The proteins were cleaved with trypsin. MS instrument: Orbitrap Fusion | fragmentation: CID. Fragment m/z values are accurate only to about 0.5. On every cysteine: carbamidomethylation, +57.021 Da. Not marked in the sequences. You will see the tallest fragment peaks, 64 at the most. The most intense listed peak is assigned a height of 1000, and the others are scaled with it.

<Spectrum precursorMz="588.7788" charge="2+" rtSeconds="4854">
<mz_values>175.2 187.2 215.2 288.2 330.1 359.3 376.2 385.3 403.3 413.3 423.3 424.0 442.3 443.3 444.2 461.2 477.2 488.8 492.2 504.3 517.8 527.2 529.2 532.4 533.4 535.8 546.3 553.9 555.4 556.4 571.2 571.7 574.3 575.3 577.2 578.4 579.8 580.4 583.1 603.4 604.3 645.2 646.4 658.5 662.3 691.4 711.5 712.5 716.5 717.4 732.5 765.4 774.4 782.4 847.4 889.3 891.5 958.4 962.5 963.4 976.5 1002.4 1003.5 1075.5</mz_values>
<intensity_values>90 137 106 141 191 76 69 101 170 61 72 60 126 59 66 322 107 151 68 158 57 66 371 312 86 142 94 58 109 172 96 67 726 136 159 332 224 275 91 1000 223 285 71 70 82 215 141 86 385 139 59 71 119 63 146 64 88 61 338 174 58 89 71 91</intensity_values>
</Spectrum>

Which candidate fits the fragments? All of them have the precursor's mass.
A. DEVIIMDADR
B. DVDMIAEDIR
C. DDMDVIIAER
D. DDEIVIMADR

Answer: B, DVDMIAEDIR. b and y ions with a match: 2 for A, 17 for B, 4 for C and 3 for D.

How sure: almost certain, 99%
Ions assigned:
m/z 175.2: y1
m/z 187.2: a2
m/z 215.2: b2
m/z 288.2: y2
m/z 330.1: b3
m/z 385.3: y3-H2O
m/z 403.3: y3
m/z 461.2: b4
m/z 532.4: y4
m/z 533.4: y4 isotope
m/z 546.3: a5
m/z 556.4: b5-H2O
m/z 574.3: b5
m/z 575.3: b5 isotope
m/z 579.8: parent-H2O^2+
m/z 603.4: y5
m/z 604.3: y5 isotope
m/z 645.2: b6
m/z 646.4: b6 isotope
m/z 716.5: y6
m/z 717.4: y6 isotope
m/z 774.4: b7
m/z 847.4: y7
m/z 889.3: b8
m/z 962.5: y8
m/z 963.4: y8 isotope
m/z 1002.4: b9
m/z 1003.5: b9 isotope